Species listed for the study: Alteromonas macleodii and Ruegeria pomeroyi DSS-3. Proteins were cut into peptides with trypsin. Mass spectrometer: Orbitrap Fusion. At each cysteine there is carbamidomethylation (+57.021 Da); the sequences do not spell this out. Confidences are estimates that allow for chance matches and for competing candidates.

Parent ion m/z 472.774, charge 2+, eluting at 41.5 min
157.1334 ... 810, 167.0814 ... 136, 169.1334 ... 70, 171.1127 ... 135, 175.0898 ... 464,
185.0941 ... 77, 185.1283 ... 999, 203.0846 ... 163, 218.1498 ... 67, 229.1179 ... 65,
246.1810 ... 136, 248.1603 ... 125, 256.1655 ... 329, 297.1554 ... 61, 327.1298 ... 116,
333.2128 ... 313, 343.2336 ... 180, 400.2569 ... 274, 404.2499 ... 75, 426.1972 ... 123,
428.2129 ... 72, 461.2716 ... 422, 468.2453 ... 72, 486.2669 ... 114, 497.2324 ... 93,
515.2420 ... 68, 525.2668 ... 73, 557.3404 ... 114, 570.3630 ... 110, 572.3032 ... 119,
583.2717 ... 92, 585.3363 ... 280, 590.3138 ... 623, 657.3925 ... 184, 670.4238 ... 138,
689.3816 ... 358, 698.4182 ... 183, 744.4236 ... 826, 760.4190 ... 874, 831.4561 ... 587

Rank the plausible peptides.
IAAVEGASVK
Match probability: 99%
Could also be: -

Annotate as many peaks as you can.
157.1334 a2, 171.1127 internal-AV, 185.1283 b2, 229.1179 internal-VE, 246.1810 y2, 256.1655 b3, 333.2128 y3, 404.2499 y4, 461.2716 y5, 572.3032 y6-H2O, 590.3138 y6, 689.3816 y7, 760.4190 y8, 831.4561 y9
Probably co-isolated: AMSSVAGPVK (2+), giving 203.0846 b2, 343.2336 y3, 400.2569 y4, 570.3630 y6, 657.3925 y7, 744.4236 y8